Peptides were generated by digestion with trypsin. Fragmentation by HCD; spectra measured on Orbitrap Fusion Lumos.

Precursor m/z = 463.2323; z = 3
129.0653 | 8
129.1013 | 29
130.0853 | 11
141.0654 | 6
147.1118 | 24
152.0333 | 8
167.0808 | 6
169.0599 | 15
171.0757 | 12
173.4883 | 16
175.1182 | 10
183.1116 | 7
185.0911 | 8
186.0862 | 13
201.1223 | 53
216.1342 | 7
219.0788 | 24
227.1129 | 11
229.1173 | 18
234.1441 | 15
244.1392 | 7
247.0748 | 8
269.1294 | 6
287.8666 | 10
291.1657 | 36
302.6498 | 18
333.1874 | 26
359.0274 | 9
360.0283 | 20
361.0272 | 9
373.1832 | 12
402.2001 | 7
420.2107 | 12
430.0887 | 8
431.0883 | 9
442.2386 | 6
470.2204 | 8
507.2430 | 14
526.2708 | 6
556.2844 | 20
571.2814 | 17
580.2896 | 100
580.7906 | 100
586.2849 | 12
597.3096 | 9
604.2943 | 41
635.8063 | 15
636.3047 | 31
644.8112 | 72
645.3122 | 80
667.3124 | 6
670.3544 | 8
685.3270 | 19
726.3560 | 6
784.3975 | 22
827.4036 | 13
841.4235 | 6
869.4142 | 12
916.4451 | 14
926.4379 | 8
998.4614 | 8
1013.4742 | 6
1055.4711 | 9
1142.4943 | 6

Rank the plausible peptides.
VESRPTNPSEGSK
How sure: 99%
Could also be: none in contention

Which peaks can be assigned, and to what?
147.1118 y1, 234.1441 y2, 291.1657 y3, 420.2107 y4, 507.2430 y5, 604.2943 y6, 302.6498 y6^2, 916.4451 y9, 580.2896 y11^2, 644.8112 y12^2, 229.1173 b2, 670.3544 b6, 784.3975 b7, 129.1013 y1-18, 130.0853 y1-17, 216.1342 y2-18, 402.2001 y4-18, 586.2849 y6-18, 571.2814 y11-18^2, 635.8063 y12-18^2, 636.3047 y12-17^2, 201.1223 a2, 167.0808 int(PS-18), 185.0911 int(PS), 244.1392 int(SR), 373.1832 int(ESR), 442.2386 int(SRPT), 580.7906 y11^2+i, 645.3122 y12^2+i

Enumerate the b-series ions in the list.
b2, b6 and b7.

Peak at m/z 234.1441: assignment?
It is y2 at m/z 234.1441: the last 2 residues (SK), charge 1+.

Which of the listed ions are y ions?
y1, y2, y3, y4, y5, y6, y9, y11 and y12.

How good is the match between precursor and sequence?
Since the calculated m/z is 463.2319, the error works out to +0.8 ppm.